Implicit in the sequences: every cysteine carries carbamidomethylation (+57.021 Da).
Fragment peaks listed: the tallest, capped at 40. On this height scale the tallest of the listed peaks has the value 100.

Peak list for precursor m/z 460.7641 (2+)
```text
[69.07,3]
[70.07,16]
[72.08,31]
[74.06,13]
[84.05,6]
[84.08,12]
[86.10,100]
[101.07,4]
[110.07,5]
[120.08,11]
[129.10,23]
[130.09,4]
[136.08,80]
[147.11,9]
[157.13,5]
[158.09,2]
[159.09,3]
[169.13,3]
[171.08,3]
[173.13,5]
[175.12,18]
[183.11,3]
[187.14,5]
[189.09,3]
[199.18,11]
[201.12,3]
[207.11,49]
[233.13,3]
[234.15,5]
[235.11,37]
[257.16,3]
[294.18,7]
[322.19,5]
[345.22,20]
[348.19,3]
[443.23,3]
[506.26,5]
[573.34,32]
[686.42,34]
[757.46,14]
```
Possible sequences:
- YAIIDAVR [99%]
Formula: C42H69N11O12
Calculated monoisotopic mass: 919.5127 Da
Precursor mass error: +1.0 ppm
Share of listed intensity explained: 71%
Bond coverage: 5 of 7
Observed mass: 919.514 Da
Assignments:
```text
[69.07,3] [unassigned]
[70.07,16] [unassigned]
[72.08,31] [imm(V)]
[74.06,13] [unassigned]
[84.05,6] [unassigned]
[84.08,12] [unassigned]
[86.10,100] [imm(L/I)]
[101.07,4] [unassigned]
[110.07,5] [unassigned]
[120.08,11] [unassigned]
[129.10,23] [unassigned]
[130.09,4] [unassigned]
[136.08,80] [imm(Y)]
[147.11,9] [unassigned]
[157.13,5] [unassigned]
[158.09,2] [y1-NH3]
[159.09,3] [unassigned]
[169.13,3] [unassigned]
[171.08,3] [unassigned]
[173.13,5] [unassigned]
[175.12,18] [y1]
[183.11,3] [unassigned]
[187.14,5] [unassigned]
[189.09,3] [unassigned]
[199.18,11] [unassigned]
[201.12,3] [unassigned]
[207.11,49] [a2]
[233.13,3] [unassigned]
[234.15,5] [unassigned]
[235.11,37] [b2]
[257.16,3] [y2-NH3]
[294.18,7] [unassigned]
[322.19,5] [unassigned]
[345.22,20] [y3]
[348.19,3] [b3]
[443.23,3] [y4-NH3]
[506.26,5] [unassigned]
[573.34,32] [y5]
[686.42,34] [y6]
[757.46,14] [y7]
```

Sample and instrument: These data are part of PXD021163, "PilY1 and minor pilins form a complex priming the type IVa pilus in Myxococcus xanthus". The sample under study is from Myxococcus xanthus DK 1622. The proteins underwent trypsin digestion. What were the spectra measured on? Q Exactive.